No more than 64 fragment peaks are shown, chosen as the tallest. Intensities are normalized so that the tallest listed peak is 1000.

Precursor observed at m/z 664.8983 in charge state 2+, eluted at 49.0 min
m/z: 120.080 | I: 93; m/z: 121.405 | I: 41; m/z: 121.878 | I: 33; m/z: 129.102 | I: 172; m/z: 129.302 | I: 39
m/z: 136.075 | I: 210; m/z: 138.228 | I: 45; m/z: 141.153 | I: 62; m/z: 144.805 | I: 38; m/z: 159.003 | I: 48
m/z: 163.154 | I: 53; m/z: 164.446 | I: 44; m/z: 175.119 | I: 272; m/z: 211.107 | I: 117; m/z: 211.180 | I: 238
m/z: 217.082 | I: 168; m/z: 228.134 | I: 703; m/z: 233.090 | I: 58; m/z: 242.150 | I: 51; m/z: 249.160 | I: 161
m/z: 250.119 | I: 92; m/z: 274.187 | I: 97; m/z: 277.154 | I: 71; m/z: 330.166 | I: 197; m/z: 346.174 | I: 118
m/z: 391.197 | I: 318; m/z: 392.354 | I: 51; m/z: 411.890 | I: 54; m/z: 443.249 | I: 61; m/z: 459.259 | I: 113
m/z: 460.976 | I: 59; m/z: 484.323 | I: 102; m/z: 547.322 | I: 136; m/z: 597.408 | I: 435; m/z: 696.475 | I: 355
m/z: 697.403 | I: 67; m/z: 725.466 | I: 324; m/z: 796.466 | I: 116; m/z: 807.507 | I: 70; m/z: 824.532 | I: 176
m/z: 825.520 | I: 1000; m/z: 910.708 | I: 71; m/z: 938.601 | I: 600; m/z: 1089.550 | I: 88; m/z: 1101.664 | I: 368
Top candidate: LNYIEVPLLVR
Reliability: almost certain, 99%
Modified residues: none | Molecular formula: C63H105N15O16 | Precursor mass error: -3.3 ppm | Protein's organism: Flavobacterium johnsoniae | Order not shown by the fragments: L1-N2, P7-L9
Assigned peaks:
136.08 Imm-Y
175.12 y(1)
211.11 b(2)-NH3
228.13 b(2)
249.16 int YI-CO
274.19 y(2)
277.15 int YI
391.20 b(3)
597.41 y(5)
696.48 y(6)
807.51 y(7)-H2O
825.52 y(7)
938.60 y(8)
1101.66 y(9)

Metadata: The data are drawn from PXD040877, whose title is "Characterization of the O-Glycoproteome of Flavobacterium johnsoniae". The sample was prepared from Flavobacterium johnsoniae UW101. Conditions of this sample: strain: UW101; extract: SDS-PAGE gel bands, trypsin digest. The peptides come from proteins digested with trypsin. Acquisition instrument: Orbitrap Fusion Lumos.